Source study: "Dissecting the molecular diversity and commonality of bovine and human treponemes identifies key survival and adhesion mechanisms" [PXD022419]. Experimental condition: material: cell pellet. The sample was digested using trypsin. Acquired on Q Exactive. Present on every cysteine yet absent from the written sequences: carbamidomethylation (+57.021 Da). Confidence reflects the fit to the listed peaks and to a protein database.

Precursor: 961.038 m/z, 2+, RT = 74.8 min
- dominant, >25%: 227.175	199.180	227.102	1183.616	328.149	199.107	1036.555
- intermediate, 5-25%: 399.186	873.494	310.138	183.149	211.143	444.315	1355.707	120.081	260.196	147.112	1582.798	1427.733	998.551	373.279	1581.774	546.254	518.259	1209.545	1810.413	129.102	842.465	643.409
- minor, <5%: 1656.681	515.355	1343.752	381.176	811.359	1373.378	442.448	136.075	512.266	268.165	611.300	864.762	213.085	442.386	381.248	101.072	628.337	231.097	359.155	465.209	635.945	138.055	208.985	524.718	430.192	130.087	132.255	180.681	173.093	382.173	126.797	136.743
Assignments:
ion	m/z
y1 +K	147.112
y2 +L	260.196
y3 +L	373.279
y4 +A	444.315
y5 +A	515.355
y6 +Q	643.409
y8 +TE	873.494
y9 +Y	1036.555
y10 +F	1183.616
y12 +TA	1355.707
b2 +IL	227.175
y1-H2O	129.102
y1-NH3	130.087
a2	199.180
int(TA)	173.093
int(LP-CO)	183.149
int(PE-CO)	199.107
int(LP)	211.143
int(ET-H2O)	213.085
int(PE)	227.102
int(ET)	231.097
int(PET-H2O)	310.138
int(PET)	328.149
int(TEQ)	359.155
int(AFY)	382.173
int(PETA)	399.186
int(TEQA)	430.192
int(PETAF)	546.254
immonium Q	101.072
immonium F	120.081
immonium Y	136.075
Putative peptide: ILLPETAFYTEQAALLK (very strong)
Mods: none
Theoretical neutral mass: 1920.0608 Da
Matched intensity: 81%
Bonds covered: 11 of 16
Precursor neutral mass: 1920.061 Da
Residues whose order the peaks leave open: L3-E5, T6-A7, T10-E11
Probably co-isolated: GLPIIAEDLGVITPQVER, 2+, precursor 960.54. Ions: b3 268.165, b4 381.248, y5 628.337, y7 842.465, y9 998.551